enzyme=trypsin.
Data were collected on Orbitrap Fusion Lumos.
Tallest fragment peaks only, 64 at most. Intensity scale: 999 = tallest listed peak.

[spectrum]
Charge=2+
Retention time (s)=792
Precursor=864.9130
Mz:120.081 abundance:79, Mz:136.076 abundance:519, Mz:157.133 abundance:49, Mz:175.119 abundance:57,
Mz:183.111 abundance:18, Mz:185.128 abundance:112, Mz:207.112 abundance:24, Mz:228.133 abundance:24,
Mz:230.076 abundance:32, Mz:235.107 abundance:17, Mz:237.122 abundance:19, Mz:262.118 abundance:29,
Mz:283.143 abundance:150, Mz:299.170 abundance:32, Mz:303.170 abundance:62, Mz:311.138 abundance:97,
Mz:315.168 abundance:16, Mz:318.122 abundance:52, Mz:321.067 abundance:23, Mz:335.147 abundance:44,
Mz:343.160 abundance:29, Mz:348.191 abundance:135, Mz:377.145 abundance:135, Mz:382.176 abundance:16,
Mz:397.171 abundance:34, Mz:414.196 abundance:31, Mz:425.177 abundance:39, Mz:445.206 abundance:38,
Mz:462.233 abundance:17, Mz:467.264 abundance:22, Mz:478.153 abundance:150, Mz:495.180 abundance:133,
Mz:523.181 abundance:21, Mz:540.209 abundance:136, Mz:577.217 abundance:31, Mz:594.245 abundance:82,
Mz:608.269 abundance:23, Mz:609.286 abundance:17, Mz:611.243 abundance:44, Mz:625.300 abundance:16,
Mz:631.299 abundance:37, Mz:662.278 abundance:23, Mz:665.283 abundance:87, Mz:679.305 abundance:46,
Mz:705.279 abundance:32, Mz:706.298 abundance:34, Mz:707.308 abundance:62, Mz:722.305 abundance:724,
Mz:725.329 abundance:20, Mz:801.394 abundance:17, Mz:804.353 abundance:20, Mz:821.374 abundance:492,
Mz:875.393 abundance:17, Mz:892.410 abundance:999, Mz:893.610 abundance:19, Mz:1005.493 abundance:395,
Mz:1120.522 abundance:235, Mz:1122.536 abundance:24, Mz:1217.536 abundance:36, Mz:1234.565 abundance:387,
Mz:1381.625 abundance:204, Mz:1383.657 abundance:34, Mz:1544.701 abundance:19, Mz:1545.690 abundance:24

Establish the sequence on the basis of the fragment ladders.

The precursor is at m/z 864.9130, its charge is 2+, and its neutral mass is 1727.811 Da.

Beginning at water plus a proton (19.018), read the y ions from the C-terminus:
y1 175.119: +156.101 = R
y2 335.147: +160.028 = C(+57.02)
y3 495.180: +160.033 = C(+57.02)
y4 594.245: +99.065 = V
y5 665.283: +71.038 = A
y6 722.305: +57.022 = G
y7 821.374: +99.069 = V
y8 892.410: +71.036 = A
y9 1005.493: +113.083 = L/I
y10 1120.522: +115.029 = D
y11 1234.565: +114.043 = N
y12 1381.625: +147.060 = F
y13 1544.701: +163.076 = Y
Difference between MH+ and the last y ion: 184.12 = a gap that fits A + L/I (order open)

b ions in order from the N-terminus, measured from a proton (1.007):
b2 185.128: +184.121 = a gap that fits A + L/I (order open)
b3 348.191: +163.063 = Y

Partial sequence: {184.121}YFNDLAVGAVC[+57.0215]C[+57.0215]R. L is written for L/I.

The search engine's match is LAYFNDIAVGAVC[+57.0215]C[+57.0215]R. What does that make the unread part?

184.121: LA, 184.121 by calculation
Peptide mass: 1727.812 Da (calculated).

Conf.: firm
Fragment assignments:
892.410 y8
722.305 y6
136.076 imm(Y)
821.374 y7
1005.493 y9
1234.565 y11
1120.522 y10
1381.625 y12
283.143 YF-28 internal
478.153 y3-17
540.209 YFND internal
348.191 b3
377.145 FND internal
495.180 y3
185.128 b2
311.138 YF internal
665.283 y5
594.245 y4
120.081 imm(F)
707.308 b6-17
175.119 y1
318.122 y2-17
157.133 a2
335.147 y2
1217.536 y11-17
299.170 AVGA internal
705.279 y6-17
230.076 ND internal
414.196 NDIA internal
577.217 y4-17
343.160 NDI internal
262.118 FN internal
207.112 AY-28 internal
228.133 AVG internal
321.067 C[+57.0215]C[+57.0215] internal
804.353 y7-17
1544.701 y13
235.107 AY internal
382.176 AYF internal